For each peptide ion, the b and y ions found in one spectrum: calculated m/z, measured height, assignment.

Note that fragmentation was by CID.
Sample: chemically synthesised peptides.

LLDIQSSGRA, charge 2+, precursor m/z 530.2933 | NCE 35
[227.175, 15] "b2",[246.156, 2] "y2",[303.178, 7] "y3",[342.202, 14] "b3",[359.696, 2] "y7 2+",[390.210, 3] "y4",
[417.209, 9] "y8 2+",[455.286, 19] "b4",[473.751, 10] "y9 2+",[477.242, 92] "y5",[485.769, 100] "b9 2+",[583.345, 6] "b5",
[605.300, 38] "y6",[670.377, 5] "b6",[718.384, 4] "y7",[757.409, 8] "b7",[814.430, 3] "b8",[833.411, 36] "y8",
[946.495, 4] "y9",[970.532, 2] "b9"

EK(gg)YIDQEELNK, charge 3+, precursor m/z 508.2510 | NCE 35
[147.113, 5] "y1",[252.145, 3] "y4 2+",[261.156, 31] "y2",[316.666, 6] "y5 2+",[324.671, 1] "b4 2+",[372.188, 36] "b2",
[374.240, 43] "y3",[380.695, 64] "y6 2+",[382.185, 12] "b5 2+",[438.209, 64] "y7 2+",[446.214, 26] "b6 2+",[494.751, 8] "y8 2+",
[503.282, 19] "y4",[535.251, 4] "b3",[575.257, 28] "b8 2+",[576.283, 12] "y9 2+",[631.799, 34] "b9 2+",[632.325, 100] "y5",
[648.335, 9] "b4",[688.820, 10] "b10 2+",[697.352, 3] "y10 2+",[760.384, 31] "y6",[763.362, 14] "b5",[875.411, 12] "y7",
[891.421, 4] "b6"

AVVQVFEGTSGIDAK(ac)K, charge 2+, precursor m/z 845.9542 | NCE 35
[270.181, 4] "b3",[317.218, 13] "y2",[388.255, 18] "y3",[398.240, 12] "b4",[431.237, 2] "y8 2+",[497.308, 27] "b5",
[503.282, 82] "y4",[597.804, 2] "y11 2+",[616.366, 16] "y5",[644.377, 16] "b6",[647.338, 3] "y12 2+",[673.388, 58] "y6",
[711.367, 21] "y13 2+",[760.420, 63] "y7",[760.901, 16] "y14 2+",[772.901, 6] "b15 2+",[773.419, 55] "b7",[810.436, 5] "y15 2+",
[830.441, 24] "b8",[861.468, 22] "y8",[918.489, 92] "y9",[931.488, 27] "b9",[1018.520, 19] "b10",[1047.532, 33] "y10",
[1075.542, 7] "b11",[1188.626, 70] "b12",[1194.600, 100] "y11",[1293.668, 23] "y12",[1303.653, 13] "b13",[1374.690, 19] "b14",
[1421.727, 7] "y13",[1520.796, 1] "y14",[1544.796, 27] "b15"

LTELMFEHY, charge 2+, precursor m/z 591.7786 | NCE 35
[182.081, 2] "y1",[215.139, 29] "b2",[298.129, 1] "y4 2+",[319.140, 25] "y2",[344.182, 24] "b3",[363.649, 4] "y5 2+",
[448.183, 23] "y3",[457.266, 37] "b4",[484.713, 8] "y7 2+",[501.242, 12] "b8 2+",[535.237, 9] "y8 2+",[595.251, 4] "y4",
[726.292, 84] "y5",[735.375, 9] "b6",[839.376, 53] "y6",[864.417, 5] "b7",[968.418, 100] "y7",[1001.476, 8] "b8",
[1069.466, 11] "y8"

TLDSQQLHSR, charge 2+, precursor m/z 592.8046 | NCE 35
[175.119, 5] "y1",[215.139, 12] "b2",[262.151, 27] "y2",[330.166, 12] "b3",[384.709, 2] "y6 2+",[399.210, 60] "y3",
[417.198, 6] "b4",[428.225, 80] "y7 2+",[485.739, 100] "y8 2+",[512.294, 39] "y4",[542.281, 16] "y9 2+",[545.257, 6] "b5",
[640.353, 51] "y5",[673.315, 6] "b6",[768.411, 34] "y6",[786.399, 20] "b7",[855.443, 39] "y7",[923.458, 29] "b8",
[970.470, 65] "y8",[1010.490, 11] "b9"

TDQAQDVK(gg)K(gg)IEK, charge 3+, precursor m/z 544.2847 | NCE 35
[217.082, 24] "b2",[276.155, 5] "y2",[345.140, 5] "b3",[389.239, 4] "y3",[416.178, 6] "b4",[437.261, 18] "y5 2+",
[486.795, 34] "y6 2+",[500.738, 6] "b8 2+",[608.338, 15] "y8 2+",[621.807, 3] "b9 2+",[631.377, 9] "y4",[643.857, 100] "y9 2+",
[659.263, 7] "b6",[678.349, 4] "b10 2+",[707.886, 89] "y10 2+",[742.871, 12] "b11 2+",[758.332, 4] "b7",[765.400, 22] "y11 2+",
[873.515, 5] "y5"